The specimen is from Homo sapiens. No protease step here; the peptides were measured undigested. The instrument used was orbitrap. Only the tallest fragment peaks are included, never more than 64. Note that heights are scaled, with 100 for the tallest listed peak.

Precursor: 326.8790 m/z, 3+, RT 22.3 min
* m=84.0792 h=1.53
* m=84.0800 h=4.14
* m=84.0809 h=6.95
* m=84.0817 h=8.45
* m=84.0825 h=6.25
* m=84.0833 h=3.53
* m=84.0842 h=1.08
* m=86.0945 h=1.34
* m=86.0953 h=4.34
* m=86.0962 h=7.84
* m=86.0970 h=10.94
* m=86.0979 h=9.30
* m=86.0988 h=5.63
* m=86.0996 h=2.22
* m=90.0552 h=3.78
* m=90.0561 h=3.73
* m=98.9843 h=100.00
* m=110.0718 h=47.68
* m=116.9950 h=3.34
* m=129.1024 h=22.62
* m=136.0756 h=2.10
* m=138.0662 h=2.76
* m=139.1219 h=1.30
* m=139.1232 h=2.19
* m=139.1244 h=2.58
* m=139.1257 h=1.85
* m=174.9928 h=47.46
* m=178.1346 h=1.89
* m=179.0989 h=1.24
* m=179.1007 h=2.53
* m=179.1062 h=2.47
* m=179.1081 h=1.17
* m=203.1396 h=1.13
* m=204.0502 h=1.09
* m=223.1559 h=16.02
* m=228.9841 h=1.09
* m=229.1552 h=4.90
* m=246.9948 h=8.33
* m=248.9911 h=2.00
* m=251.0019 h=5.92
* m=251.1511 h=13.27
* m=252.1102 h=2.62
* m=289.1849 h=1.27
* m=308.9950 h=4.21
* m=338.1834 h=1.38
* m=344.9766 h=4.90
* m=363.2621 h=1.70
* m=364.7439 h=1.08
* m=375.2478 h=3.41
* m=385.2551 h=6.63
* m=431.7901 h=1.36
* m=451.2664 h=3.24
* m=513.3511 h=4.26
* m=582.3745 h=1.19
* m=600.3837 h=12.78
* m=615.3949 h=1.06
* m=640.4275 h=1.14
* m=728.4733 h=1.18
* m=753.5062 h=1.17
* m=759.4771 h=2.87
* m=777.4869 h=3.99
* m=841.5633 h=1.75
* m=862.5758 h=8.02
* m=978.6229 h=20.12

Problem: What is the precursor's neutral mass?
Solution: 977.615 Da, which is the difference m/z − 1.00728 multiplied by 3.

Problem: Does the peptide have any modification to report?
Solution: Modifications to report: none.

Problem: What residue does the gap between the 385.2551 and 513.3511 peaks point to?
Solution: For a gap of 128.0960, the match is lysine (K), with residue mass 128.0950.

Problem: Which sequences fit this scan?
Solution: HIKSKRPL, probability 99%

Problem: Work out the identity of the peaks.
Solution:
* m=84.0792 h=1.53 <none>
* m=84.0800 h=4.14 <none>
* m=84.0809 h=6.95 <immonium K-NH3>
* m=84.0817 h=8.45 <none>
* m=84.0825 h=6.25 <none>
* m=84.0833 h=3.53 <none>
* m=84.0842 h=1.08 <none>
* m=86.0945 h=1.34 <none>
* m=86.0953 h=4.34 <none>
* m=86.0962 h=7.84 <immonium L/I>
* m=86.0970 h=10.94 <none>
* m=86.0979 h=9.30 <none>
* m=86.0988 h=5.63 <none>
* m=86.0996 h=2.22 <none>
* m=90.0552 h=3.78 <none>
* m=90.0561 h=3.73 <none>
* m=98.9843 h=100.00 <none>
* m=110.0718 h=47.68 <immonium H>
* m=116.9950 h=3.34 <none>
* m=129.1024 h=22.62 <none>
* m=136.0756 h=2.10 <none>
* m=138.0662 h=2.76 <none>
* m=139.1219 h=1.30 <none>
* m=139.1232 h=2.19 <none>
* m=139.1244 h=2.58 <none>
* m=139.1257 h=1.85 <none>
* m=174.9928 h=47.46 <none>
* m=178.1346 h=1.89 <none>
* m=179.0989 h=1.24 <none>
* m=179.1007 h=2.53 <none>
* m=179.1062 h=2.47 <none>
* m=179.1081 h=1.17 <none>
* m=203.1396 h=1.13 <none>
* m=204.0502 h=1.09 <none>
* m=223.1559 h=16.02 <a2>
* m=228.9841 h=1.09 <none>
* m=229.1552 h=4.90 <y2>
* m=246.9948 h=8.33 <none>
* m=248.9911 h=2.00 <none>
* m=251.0019 h=5.92 <none>
* m=251.1511 h=13.27 <b2>
* m=252.1102 h=2.62 <none>
* m=289.1849 h=1.27 <none>
* m=308.9950 h=4.21 <none>
* m=338.1834 h=1.38 <none>
* m=344.9766 h=4.90 <none>
* m=363.2621 h=1.70 <none>
* m=364.7439 h=1.08 <y6^2>
* m=375.2478 h=3.41 <none>
* m=385.2551 h=6.63 <y3>
* m=431.7901 h=1.36 <none>
* m=451.2664 h=3.24 <none>
* m=513.3511 h=4.26 <y4>
* m=582.3745 h=1.19 <y5-H2O>
* m=600.3837 h=12.78 <y5>
* m=615.3949 h=1.06 <none>
* m=640.4275 h=1.14 <none>
* m=728.4733 h=1.18 <y6>
* m=753.5062 h=1.17 <none>
* m=759.4771 h=2.87 <none>
* m=777.4869 h=3.99 <none>
* m=841.5633 h=1.75 <y7>
* m=862.5758 h=8.02 <none>
* m=978.6229 h=20.12 <precursor>

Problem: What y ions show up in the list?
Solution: y2, y3, y4, y5, y6 and y7.

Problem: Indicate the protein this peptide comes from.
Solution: Selenocysteine insertion sequence-binding protein 2-like (SECISBP2L, Q93073), residues 183 to 190.

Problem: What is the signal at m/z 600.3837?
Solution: Peak at m/z 600.3837, assigned y5: the last 5 residues (SKRPL), charge 1+.

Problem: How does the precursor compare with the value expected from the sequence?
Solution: The error is +1.8 ppm relative to the theoretical m/z of 326.8784.